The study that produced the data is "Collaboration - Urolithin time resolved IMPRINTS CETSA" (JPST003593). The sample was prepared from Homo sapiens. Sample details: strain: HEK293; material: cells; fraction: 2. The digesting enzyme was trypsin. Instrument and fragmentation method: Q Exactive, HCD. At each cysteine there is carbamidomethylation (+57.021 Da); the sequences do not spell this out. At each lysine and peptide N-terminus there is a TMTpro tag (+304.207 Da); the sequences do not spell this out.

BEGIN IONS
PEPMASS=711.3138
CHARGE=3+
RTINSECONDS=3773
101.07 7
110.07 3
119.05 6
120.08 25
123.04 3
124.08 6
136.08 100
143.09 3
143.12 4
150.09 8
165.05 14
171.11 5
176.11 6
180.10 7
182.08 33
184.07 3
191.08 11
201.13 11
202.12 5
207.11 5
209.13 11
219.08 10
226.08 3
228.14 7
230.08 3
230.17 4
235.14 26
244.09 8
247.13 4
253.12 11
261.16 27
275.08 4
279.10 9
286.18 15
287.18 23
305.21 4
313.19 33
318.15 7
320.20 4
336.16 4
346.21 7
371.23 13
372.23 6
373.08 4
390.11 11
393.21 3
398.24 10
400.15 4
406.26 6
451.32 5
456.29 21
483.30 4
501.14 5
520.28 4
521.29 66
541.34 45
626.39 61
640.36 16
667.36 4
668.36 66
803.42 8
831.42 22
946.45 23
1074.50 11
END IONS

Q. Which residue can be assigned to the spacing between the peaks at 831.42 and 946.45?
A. The distance between the peaks is 115.03, which fits the residue mass of aspartate (D), 115.03.

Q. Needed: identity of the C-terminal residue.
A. It is tyrosine (Y).

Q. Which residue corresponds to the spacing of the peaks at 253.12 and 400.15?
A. That is a gap of 147.03, so it matches methionine (M) with oxidation (residue mass 147.04).

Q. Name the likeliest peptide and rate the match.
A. TDFYDQCNDVGLM(+15.99)AY
Probability correct: 99%

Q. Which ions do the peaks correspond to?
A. imm(Q) at 101.07; imm(F) at 120.08; imm(Y) at 136.08; internal GL-CO at 143.12; internal GL at 171.11; y1+ at 182.08; internal M(+15.99)A-CO at 191.08; internal M(+15.99)A at 219.08; internal ND at 230.08; internal DQ at 244.09; y2+ at 253.12; internal CN at 275.08; internal YD at 279.10; intact tag at 305.21; internal GLM(+15.99) at 318.15; y3-CH4SO+ at 336.16; internal CND at 390.11; y3+ at 400.15; b1+ at 406.26; b2+ at 521.29; a3+ at 640.36; b3+ at 668.36; a4+ at 803.42; b4+ at 831.42; b5+ at 946.45; b6+ at 1074.50

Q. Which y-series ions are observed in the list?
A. y1, y2 and y3.

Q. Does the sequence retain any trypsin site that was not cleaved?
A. None.